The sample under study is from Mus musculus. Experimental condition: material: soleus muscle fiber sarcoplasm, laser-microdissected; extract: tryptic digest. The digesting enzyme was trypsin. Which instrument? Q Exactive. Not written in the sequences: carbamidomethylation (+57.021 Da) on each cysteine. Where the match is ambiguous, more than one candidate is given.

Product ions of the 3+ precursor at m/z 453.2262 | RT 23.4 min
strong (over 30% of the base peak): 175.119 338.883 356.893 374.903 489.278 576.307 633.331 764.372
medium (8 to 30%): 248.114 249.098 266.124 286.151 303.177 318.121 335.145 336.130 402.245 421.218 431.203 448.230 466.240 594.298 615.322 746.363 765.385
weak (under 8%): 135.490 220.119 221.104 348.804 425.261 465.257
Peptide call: QHSLQMGSSVQR
Estimated probability: 99%
Monoisotopic mass: 1356.6568 Da | Mass error: -0.0 ppm | Cleavages seen: 9 of 11 | Species: Mus musculus
Peak annotations: 633.331 y(6), 489.278 y(4), 576.307 y(5), 764.372 y(7), 175.119 y(1), 615.322 y(6)-H2O, 402.245 y(3), 303.177 y(2), 249.098 b(2)-NH3, 248.114 b(2)-H2O, 448.230 b(4)-H2O, 336.130 b(3)-NH3, 594.298 b(5), 286.151 y(2)-NH3, 466.240 b(4), 335.145 b(3)-H2O, 746.363 y(7)-H2O, 266.124 b(2)